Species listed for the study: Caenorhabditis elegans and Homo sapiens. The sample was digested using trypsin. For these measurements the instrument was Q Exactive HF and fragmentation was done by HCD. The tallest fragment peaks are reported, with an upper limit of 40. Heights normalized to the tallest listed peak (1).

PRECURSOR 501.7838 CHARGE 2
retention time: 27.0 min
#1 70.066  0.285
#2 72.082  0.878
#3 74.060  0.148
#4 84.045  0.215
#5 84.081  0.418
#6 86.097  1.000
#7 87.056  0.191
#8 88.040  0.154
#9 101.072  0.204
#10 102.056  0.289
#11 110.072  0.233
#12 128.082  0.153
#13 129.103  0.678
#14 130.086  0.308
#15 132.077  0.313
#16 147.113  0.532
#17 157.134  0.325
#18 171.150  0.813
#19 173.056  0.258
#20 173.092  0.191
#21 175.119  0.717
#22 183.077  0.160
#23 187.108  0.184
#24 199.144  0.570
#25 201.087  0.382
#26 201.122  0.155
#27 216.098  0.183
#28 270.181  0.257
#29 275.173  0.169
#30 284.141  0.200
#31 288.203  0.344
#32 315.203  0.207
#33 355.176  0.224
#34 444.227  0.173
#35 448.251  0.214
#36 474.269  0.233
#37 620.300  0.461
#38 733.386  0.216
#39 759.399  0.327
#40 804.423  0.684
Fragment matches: 72.082: V immonium, 86.097: L/I immonium, 88.040: D immonium, 171.150: a2, 173.056: int. GD, 175.119: y1, 199.144: b2, 270.181: b3, 448.251: y3, 620.300: y5, 733.386: y6, 804.423: y7
Best candidate: VVAIGDK(cm)SR
Confidence in the match: fair, 75%
Other candidates: something else, speculative, 25%